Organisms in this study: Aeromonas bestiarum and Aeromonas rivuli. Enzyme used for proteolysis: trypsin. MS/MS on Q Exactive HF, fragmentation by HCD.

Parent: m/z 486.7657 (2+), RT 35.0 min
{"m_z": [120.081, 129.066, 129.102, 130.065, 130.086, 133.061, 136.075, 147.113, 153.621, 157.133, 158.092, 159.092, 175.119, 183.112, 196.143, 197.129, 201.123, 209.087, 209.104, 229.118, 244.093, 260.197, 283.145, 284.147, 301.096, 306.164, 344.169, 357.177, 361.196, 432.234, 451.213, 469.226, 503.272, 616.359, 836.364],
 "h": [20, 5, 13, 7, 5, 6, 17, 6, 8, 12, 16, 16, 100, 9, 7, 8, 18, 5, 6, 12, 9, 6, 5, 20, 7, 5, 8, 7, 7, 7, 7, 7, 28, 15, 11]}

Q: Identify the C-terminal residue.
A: It is arginine (R).

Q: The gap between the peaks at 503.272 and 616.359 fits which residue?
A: Gap 113.087: leucine or isoleucine (L/I), residue mass 113.084.

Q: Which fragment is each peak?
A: 175.12 y1 | 361.20 y2 | 432.23 y3 | 503.27 y4 | 616.36 y5 | 229.12 b2 | 357.18 b3 | 158.09 y1-NH3 | 344.17 y2-NH3 | 201.12 a2 | 244.09 internal DQ | 159.09 Imm-W

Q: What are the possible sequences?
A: LDQLAAWR
Reliability: high

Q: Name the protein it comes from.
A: Carboxymuconolactone decarboxylase family protein (OB935_14435, A0ABT7Q126, Aeromonas bestiarum), residues 72 to 79; number of other genes with the same peptide: 1.

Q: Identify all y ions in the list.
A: y1, y2, y3, y4 and y5.

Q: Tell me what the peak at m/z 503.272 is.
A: m/z 503.272 is y4: the last 4 residues (AAWR), charge 1+.

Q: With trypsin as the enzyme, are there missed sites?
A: No.